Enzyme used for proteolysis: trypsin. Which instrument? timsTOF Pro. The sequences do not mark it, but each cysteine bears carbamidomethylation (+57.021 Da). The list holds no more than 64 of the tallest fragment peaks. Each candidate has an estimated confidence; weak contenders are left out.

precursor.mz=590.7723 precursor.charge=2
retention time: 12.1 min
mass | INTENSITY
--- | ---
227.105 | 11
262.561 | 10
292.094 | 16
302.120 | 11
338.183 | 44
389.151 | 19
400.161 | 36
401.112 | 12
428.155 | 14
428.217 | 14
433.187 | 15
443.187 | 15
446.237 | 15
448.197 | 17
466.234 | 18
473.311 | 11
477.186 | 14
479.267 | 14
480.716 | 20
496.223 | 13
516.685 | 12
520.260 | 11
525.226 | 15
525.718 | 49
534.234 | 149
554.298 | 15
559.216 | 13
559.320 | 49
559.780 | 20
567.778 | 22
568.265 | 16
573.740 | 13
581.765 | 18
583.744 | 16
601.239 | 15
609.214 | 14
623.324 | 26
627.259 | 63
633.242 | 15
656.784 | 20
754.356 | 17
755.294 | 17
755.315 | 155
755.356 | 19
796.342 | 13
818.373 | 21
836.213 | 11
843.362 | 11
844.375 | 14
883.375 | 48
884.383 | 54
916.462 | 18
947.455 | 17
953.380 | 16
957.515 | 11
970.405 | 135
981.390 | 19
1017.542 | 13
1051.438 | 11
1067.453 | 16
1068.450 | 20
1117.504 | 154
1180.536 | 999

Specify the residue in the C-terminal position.
Arginine, written R.

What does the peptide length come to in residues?
Length: 9 residues.

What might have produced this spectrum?
LPSQQCEYR (almost certain)

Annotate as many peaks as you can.
338.18	y2
627.26	y4
755.32	y5
883.38	y6
970.41	y7
1067.45	y8
534.23	y8^2
554.30	b5
843.36	b7
433.19	y6-H2O^2
953.38	y7-NH3
525.23	y8-H2O^2
525.72	y8-NH3^2
581.77	parent-H2O^2
601.24	int. PSQQC
884.38	y6+i
1068.45	y8+i